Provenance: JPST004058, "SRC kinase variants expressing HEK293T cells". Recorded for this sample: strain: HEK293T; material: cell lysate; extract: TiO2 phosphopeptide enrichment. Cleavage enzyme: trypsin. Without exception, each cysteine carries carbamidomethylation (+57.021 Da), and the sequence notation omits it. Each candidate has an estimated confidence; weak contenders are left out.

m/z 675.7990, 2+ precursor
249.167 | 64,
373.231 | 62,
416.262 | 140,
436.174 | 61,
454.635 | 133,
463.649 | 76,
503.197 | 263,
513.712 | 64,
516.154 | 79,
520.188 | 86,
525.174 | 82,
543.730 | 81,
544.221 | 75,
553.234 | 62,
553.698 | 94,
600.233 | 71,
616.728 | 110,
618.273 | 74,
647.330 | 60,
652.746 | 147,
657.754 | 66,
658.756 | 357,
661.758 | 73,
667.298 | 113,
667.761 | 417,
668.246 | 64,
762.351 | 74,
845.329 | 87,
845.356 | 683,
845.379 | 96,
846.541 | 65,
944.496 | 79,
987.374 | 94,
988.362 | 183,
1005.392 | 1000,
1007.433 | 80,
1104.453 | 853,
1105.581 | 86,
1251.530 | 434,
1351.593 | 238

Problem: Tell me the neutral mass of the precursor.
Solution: In daltons, 1349.583, from (m/z − 1.00728) × 2.

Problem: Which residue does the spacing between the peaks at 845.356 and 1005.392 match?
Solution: Delta = 160.036; match: cysteine (C) with carbamidomethylation (residue mass 160.031).

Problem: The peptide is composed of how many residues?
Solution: Peptide length = 10 residues.

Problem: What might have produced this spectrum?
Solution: VFVCDAY(+79.97)LQR
Match confidence: firm, 99%

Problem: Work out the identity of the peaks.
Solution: 1005.392 y7, 1104.453 y8, 845.356 y6, 1251.530 y9, 503.197 y7++, 988.362 y7-NH3, 416.262 y3, 987.374 y7-H2O, 543.730 y8-H2O++, 544.221 y8-NH3++